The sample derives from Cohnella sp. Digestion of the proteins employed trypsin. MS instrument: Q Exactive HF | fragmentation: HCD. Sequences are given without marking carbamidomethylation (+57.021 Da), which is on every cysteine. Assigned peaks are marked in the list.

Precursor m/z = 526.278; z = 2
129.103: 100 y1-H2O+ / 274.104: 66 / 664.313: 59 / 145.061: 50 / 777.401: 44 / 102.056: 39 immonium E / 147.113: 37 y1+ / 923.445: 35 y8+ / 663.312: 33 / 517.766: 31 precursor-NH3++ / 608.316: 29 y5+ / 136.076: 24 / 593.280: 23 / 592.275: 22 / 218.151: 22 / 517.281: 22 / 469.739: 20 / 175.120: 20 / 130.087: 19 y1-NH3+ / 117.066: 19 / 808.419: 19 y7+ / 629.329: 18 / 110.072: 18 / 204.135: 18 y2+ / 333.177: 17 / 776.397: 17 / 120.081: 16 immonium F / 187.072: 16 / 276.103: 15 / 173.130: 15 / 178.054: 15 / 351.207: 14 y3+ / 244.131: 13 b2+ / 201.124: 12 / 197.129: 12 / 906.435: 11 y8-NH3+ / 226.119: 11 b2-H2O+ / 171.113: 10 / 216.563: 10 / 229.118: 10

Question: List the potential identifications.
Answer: {"KDSLQEFGK": 0.99}